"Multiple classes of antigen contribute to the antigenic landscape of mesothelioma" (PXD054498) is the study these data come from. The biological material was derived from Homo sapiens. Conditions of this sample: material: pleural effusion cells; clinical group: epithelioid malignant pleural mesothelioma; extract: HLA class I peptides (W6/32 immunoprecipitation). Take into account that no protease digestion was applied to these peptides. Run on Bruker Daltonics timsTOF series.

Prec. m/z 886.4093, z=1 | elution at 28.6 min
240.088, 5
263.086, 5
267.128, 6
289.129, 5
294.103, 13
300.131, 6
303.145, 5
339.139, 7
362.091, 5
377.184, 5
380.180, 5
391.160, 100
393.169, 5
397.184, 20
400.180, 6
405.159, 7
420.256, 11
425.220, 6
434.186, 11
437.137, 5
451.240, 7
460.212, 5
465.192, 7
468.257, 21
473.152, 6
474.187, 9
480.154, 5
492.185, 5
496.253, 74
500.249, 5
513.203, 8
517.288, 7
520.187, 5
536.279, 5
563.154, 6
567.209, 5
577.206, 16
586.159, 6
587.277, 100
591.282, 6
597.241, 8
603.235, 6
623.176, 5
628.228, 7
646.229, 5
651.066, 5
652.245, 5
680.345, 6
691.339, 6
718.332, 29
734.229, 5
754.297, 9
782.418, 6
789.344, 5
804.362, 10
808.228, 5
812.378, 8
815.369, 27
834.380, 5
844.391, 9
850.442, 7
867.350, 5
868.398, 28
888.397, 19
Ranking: {"APMPVPSGM": 0.99}
Modified residues: none
Elemental formula: C38H63N9O11S2
Theoretical neutral mass: 885.4088 Da
Bond coverage: 7 of 8
Taxon: Homo sapiens
Order taken from the database: G8-M9
Fragment assignments: y4 at 391.160, y6 at 587.277, b5 at 496.253, y7 at 718.332, prec-H2O at 868.398, y8 at 815.369, a5 at 468.257, b4 at 397.184, y3 at 294.103, b3 at 300.131, b7 at 680.345, int. PMPV at 425.220